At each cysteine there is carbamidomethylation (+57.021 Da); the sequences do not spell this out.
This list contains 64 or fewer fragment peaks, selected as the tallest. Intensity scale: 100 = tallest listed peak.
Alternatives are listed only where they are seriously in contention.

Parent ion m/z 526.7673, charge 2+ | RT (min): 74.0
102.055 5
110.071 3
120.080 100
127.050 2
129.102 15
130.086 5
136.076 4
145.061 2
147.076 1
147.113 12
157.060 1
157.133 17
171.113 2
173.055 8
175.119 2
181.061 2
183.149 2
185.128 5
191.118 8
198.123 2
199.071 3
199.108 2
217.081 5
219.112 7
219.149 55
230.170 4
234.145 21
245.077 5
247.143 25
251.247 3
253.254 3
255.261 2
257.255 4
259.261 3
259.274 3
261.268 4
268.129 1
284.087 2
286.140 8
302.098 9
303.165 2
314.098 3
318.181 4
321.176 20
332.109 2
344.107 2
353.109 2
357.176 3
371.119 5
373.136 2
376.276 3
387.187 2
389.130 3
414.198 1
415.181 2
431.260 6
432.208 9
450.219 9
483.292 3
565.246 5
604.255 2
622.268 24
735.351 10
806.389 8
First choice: VFAIGDESSK
Posterior probability: 99%
Modifications: none
Molecular formula: C46H73N11O17
Error: +1.4 ppm
Intensity explained: 87%
Backbone bonds with an ion: 8 of 9
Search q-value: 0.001
Precursor neutral mass: 1051.520 Da
Residues whose order the peaks leave open: V1-F2
Fragment ions: 120.080 Imm-F, 219.149 a2, 247.143 b2, 622.268 y6, 234.145 y2, 321.176 y3, 157.133 AI-28 internal, 129.102 y1-18, 147.113 y1, 735.351 y7, 302.098 GDE internal, 450.219 y4, 432.208 y4-18, 286.140 IGD internal, 173.055 GD internal, 191.118 FA-28 internal, 806.389 y8, 219.112 FA internal, 431.260 b4, 185.128 AI internal, 217.081 ES internal, 102.055 Imm-E, 130.086 y1-17, 245.077 DE internal, 565.246 y5, 318.181 b3, 389.130 GDES internal, 199.071 ES-18 internal, 357.176 AIGD internal, 314.098 DES-18 internal, 303.165 y3-18, 332.109 DES internal, 604.255 y6-18, 171.113 IG internal, 415.181 IGDE internal, 145.061 GD-28 internal, 284.087 GDE-18 internal

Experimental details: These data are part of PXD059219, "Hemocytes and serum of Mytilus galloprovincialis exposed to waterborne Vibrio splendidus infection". The analysed material came from Mytilus galloprovincialis. Sample details: run type: fraction series; material: hemocytes; tmt mix: 5 control and 5 Vibrio splendidus infected pools; fraction: high pH fraction 1. The protease used was trypsin. Acquisition was done on LTQ Orbitrap Elite.